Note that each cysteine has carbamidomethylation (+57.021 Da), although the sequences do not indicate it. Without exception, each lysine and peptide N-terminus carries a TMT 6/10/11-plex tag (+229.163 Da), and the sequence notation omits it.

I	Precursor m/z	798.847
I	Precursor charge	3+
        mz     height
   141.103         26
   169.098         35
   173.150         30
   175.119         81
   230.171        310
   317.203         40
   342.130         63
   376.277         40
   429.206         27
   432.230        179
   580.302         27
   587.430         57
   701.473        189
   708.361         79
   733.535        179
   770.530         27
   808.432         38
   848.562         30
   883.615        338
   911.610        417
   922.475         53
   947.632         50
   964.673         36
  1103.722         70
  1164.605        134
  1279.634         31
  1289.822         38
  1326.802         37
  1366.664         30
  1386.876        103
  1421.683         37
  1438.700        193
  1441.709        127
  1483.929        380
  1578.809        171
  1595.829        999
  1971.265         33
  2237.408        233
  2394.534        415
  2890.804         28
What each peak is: 376.277 [y1] | 733.535 [y2] | 848.562 [y3] | 947.632 [y4] | 1103.722 [y6] | 1289.822 [y8] | 1386.876 [y9] | 1483.929 [y10] | 587.430 [b1] | 701.473 [b2] | 911.610 [b4] | 770.530 [a3] | 883.615 [a4] | 2394.534 [prec] | 230.171 [whole tag]
Putative IDs: {"KNPLPPSVGVVDKK": "high"}
Explained intensity: 49%
Protein's organism: Homo sapiens

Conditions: This one is from Homo sapiens. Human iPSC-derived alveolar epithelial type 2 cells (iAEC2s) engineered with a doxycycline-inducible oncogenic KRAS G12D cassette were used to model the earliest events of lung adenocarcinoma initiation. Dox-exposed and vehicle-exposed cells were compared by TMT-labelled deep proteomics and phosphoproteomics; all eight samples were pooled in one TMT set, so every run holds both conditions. Sample details: strain: iPSC line with NKX2-1 GFP and SFTPC tdTomato reporters; material: iPSC-derived alveolar epithelial type 2 cells; genotype: doxycycline-inducible KRAS G12D in AAVS1; extract: whole proteome; tmt mix: doxycycline vs vehicle. Enzyme used for proteolysis: trypsin. The instrument in this experiment was Q Exactive HF-X. Multiply charged fragments may be listed at their singly charged m/z, since the data were charge-deconvoluted.